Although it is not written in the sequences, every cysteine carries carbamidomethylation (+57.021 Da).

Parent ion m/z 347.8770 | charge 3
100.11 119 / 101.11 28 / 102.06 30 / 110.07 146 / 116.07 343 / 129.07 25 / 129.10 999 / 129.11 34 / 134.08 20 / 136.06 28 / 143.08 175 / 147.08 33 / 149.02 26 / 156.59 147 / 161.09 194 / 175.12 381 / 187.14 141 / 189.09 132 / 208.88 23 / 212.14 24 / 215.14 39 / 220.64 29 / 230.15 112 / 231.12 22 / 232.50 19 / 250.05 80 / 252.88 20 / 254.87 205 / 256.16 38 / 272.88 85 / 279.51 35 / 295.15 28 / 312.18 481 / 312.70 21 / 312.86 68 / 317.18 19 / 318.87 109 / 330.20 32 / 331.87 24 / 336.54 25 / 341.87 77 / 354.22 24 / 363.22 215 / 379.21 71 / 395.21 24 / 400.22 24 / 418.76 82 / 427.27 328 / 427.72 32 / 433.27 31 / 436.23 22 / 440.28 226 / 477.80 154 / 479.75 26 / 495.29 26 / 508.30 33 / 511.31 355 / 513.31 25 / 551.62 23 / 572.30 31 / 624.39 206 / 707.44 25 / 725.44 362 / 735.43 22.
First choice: STKTLAKHR (99%)
Calculated monoisotopic mass: 1040.6091 Da | Precursor mass error: +0.1 ppm | Matched intensity: 60% | Protein match: E3 ubiquitin-protein ligase TRIM23 (TRIM23, P36406) | Stretches of unproven order: none
Ions assigned:
- 101.11: imm(K)
- 110.07: imm(H)
- 129.11: imm(R)
- 156.59: y2++
- 161.09: a2+
- 175.12: y1+
- 187.14: int TL-CO
- 189.09: b2+
- 212.14: int TK-H2O
- 215.14: int TL
- 220.64: y3++
- 230.15: int TK
- 256.16: y4++
- 295.15: y2-NH3+
- 312.18: y2+
- 312.70: y5++
- 317.18: b3+
- 318.87: y8+++
- 341.87: precursor-H2O+++
- 354.22: y6-H2O++
- 363.22: y6++
- 400.22: b4-H2O+
- 418.76: y7-NH3++
- 427.27: y7++
- 440.28: y3+
- 477.80: y8++
- 511.31: y4+
- 513.31: b5-H2O+
- 624.39: y5+
- 707.44: y6-H2O+
- 725.44: y6+

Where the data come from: Sample: Homo sapiens. Sample conditions: strain: HCC1143; material: cells; extract: HLA class I bound peptides (immunoprecipitation); method: Q Exactive. MS2 fragmentation method: HCD.